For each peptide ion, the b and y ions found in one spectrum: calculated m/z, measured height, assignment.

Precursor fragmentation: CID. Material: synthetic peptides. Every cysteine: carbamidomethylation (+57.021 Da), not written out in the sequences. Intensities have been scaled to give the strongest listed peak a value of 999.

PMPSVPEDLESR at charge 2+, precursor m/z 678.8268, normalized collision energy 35
564.780;999[y10^2] 845.400;490[y7] 1128.553;470[y10] 512.254;100[b5] 229.101;50[b2]
630.300;40[y11^2] 504.278;30[y4] 944.468;30[y8] 262.151;20[y2] 853.376;20[b8]
1031.500;20[y9] 1095.503;20[b10]

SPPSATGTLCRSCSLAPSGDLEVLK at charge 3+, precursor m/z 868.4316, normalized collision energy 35
1210.101;999[y23^2] 823.885;829[b16^2] 957.525;759[y9] 1082.541;260[y20^2] 816.425;180[y15^2]
1028.562;170[y10] 788.366;150[b15^2] 1032.017;140[y19^2] 1161.575;140[y22^2] 731.824;120[b14^2]
860.472;100[y8] 1118.059;100[y21^2] 896.440;80[y16^2] 1003.506;80[y18^2] 812.415;70[b9]
479.266;60[y9^2] 773.440;60[y7] 1229.091;60[b24^2] 601.392;50[y5] 716.419;50[y6]
1123.015;50[b22^2] 1141.646;50[y11] 1172.549;50[b23^2] 1228.678;50[y12] 440.214;40[b5]
541.262;40[b6] 952.982;40[y17^2] 1128.547;40[b11] 598.283;30[b7] 688.308;30[b13^2]
699.331;30[b8] 915.927;30[b18^2] 972.445;30[b10] 1001.951;30[b20^2] 1058.494;30[b21^2]
1646.762;30[b16] 369.177;20[b4] 430.740;20[y8^2] 571.327;20[y11^2] 694.858;20[y13^2]
738.374;20[y14^2] 1215.579;20[b12] 1462.641;20[b14] 359.265;10[y3] 514.785;10[y10^2]
614.843;10[y12^2] 944.438;10[b19^2]

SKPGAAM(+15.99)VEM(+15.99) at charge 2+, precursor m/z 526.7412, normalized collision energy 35
837.348;999[y8] 216.134;300[b2] 887.429;240[b9] 166.053;120[y1] 758.387;100[b8]
612.237;70[y5] 512.283;60[b6] 394.164;50[y3] 441.246;50[b5] 444.218;50[b9^2]
659.318;50[b7] 483.225;40[y9^2] 295.096;30[y2] 541.200;30[y4] 683.274;30[y6]
370.208;20[b4] 740.295;20[y7]

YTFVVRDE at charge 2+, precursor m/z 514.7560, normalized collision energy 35
764.394;999[y6] 617.325;370[y5] 265.118;310[b2] 419.188;210[y3] 382.701;200[y6^2]
412.187;130[b3] 766.425;80[b6] 610.324;60[b5] 263.087;50[y2] 383.716;50[b6^2]
865.441;50[y7] 441.229;30[b7^2] 518.257;30[y4] 433.224;20[y7^2] 881.452;20[b7]

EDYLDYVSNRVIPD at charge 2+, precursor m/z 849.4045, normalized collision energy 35
1467.711;999[b12] 734.359;340[b12^2] 677.817;190[b11^2] 1354.627;80[b11] 628.283;60[b10^2]
784.883;60[y13^2] 800.426;50[y7] 782.886;40[b13^2] 799.314;40[b6] 898.383;40[b7]
344.182;30[y3] 899.495;30[y8] 636.251;20[b5] 713.394;20[y6] 727.370;20[y12^2]
1062.558;20[y9] 1255.559;20[b10] 599.351;10[y5] 1099.458;10[b9]

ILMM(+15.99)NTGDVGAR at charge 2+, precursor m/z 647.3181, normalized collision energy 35
534.234;999[y10^2] 789.385;280[y8] 936.420;260[y9] 1067.461;240[y10] 574.294;220[y6]
402.246;190[y4] 590.776;170[y11^2] 675.342;130[y7] 303.178;120[y3] 892.390;90[b8]
227.175;70[b2] 505.251;70[b4] 991.459;60[b9] 468.714;50[y9^2] 517.273;50[y5]
619.294;50[b5] 720.342;40[b6] 358.216;30[b3] 1119.517;30[b11] 777.363;10[b7]
1048.480;10[b10]

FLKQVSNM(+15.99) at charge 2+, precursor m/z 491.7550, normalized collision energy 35
722.350;999[y6] 616.382;639[b5] 367.128;629[y3] 261.160;300[b2] 703.414;190[b6]
817.457;180[b7] 166.053;170[y1] 280.096;160[y2] 594.255;140[y5] 466.197;120[y4]
517.313;90[b4] 389.255;60[b3] 835.434;50[y7] 418.221;30[y7^2]

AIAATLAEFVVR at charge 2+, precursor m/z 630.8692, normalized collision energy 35
720.404;999[y6] 612.372;879[b7] 541.334;579[b6] 649.367;490[y5] 833.488;480[y7]
987.551;400[b10] 934.536;380[y8] 274.187;360[y2] 520.324;360[y4] 1076.610;320[y10]
373.256;230[y3] 741.414;230[b8] 595.351;220[y11^2] 428.250;210[b5] 888.483;200[b9]
1086.619;190[b11] 538.809;140[y10^2] 1005.573;140[y9] 327.203;120[b4] 256.166;110[b3]
503.290;50[y9^2] 185.128;40[b2] 417.248;40[y7^2] 467.771;30[y8^2]

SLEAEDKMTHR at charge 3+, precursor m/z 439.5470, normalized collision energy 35
558.759;999[y9^2] 201.123;90[b2] 494.237;90[y8^2] 615.301;30[y10^2] 336.684;20[y5^2]
394.198;20[y6^2] 330.166;10[b3] 413.226;10[y3] 458.719;10[y7^2]

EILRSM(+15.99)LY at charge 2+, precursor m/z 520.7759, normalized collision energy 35
182.081;999[y1] 859.471;672[b7] 512.319;655[b4] 295.165;491[y2] 430.239;426[b7^2]
798.418;311[y6] 746.387;279[b6] 356.218;262[b3] 685.334;262[y5] 529.233;131[y4]
243.134;115[b2] 442.201;65[y3] 373.697;49[b6^2] 399.713;49[y6^2] 456.255;16[y7^2]

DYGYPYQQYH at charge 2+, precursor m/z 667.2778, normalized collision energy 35
835.373;999[y6] 499.182;280[b4] 336.119;200[b3] 279.098;80[b2] 418.190;80[y6^2]
1055.458;70[y8] 528.233;50[y8^2] 609.764;50[y9^2] 998.437;30[y7] 447.199;20[y3]
575.257;20[y4] 596.235;20[b5] 738.321;20[y5] 887.357;20[b7] 1178.479;20[b9]

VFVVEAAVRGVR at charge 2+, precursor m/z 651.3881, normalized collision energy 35
1127.657;999[b11] 364.730;757[y7^2] 247.144;652[b2] 346.213;473[b3] 528.320;410[y10^2]
601.854;400[y11^2] 971.567;400[b9] 331.209;358[y3] 728.453;337[y7] 956.564;284[y9]
857.495;231[y8] 478.785;158[y9^2] 586.378;158[y5] 716.398;158[b7] 815.466;137[b8]
1028.589;126[b10] 574.324;116[b5] 1055.632;116[y10] 645.361;95[b6] 657.415;95[y6]
445.281;84[b4] 486.287;84[b9^2] 487.310;84[y4] 429.251;74[y8^2] 329.211;63[y6^2]
274.187;53[y2] 514.798;42[b10^2] 1202.700;11[y11]

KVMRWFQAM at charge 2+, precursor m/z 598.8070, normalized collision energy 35
524.281;999[b8^2] 515.312;649[b4] 488.763;569[b7^2] 969.443;410[y7] 1068.512;370[y8]
848.460;340[b6] 976.519;190[b7] 701.392;110[b5] 1047.556;110[b8] 838.403;90[y6]
221.095;70[y2] 534.760;70[y8^2] 349.154;60[y3] 424.734;60[b6^2] 682.302;60[y5]
496.222;40[y4] 228.171;20[b2] 359.211;20[b3] 485.225;20[y7^2]